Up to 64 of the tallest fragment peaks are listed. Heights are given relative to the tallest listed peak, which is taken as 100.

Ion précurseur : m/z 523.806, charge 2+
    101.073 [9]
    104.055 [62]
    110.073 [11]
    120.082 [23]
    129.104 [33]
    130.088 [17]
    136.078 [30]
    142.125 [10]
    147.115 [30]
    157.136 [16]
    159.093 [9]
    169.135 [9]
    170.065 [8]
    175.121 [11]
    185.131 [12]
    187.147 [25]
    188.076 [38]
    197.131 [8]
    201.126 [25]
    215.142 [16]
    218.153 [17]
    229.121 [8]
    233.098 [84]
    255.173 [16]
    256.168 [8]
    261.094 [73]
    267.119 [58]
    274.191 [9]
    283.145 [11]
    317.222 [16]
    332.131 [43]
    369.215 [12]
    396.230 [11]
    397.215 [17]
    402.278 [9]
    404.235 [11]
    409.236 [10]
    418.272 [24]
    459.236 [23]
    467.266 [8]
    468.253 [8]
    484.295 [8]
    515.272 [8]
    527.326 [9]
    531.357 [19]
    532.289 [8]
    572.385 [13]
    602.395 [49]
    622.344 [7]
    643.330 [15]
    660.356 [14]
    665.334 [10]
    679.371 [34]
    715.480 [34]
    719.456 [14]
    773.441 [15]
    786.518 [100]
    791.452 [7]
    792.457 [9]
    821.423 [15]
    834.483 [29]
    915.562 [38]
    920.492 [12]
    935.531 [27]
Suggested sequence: MEALALTGIK
Confidence: moderate
Precursor neutral mass: 1045.597 Da
Annotation: 104.055 = immonium M; 129.104 = y1-H2O; 130.088 = y1-NH3; 147.115 = y1; 157.136 = int(AL-CO); 185.131 = int(AL); 187.147 = int(LT-CO); 197.131 = int(LT-H2O); 215.142 = int(LT); 233.098 = a2; 256.168 = int(ALA); 261.094 = b2; 317.222 = y3; 332.131 = b3; 418.272 = y4; 531.357 = y5; 602.395 = y6; 715.480 = y7; 786.518 = y8; 915.562 = y9

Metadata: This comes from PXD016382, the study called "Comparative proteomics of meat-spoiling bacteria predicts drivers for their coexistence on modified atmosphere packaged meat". The sample: material: bacterial cells; medium: meat simulation medium; time: exponential growth phase. enzyme=trypsin. The peptide ions were fragmented by HCD; the mass spectrometer was Q Exactive HF-X.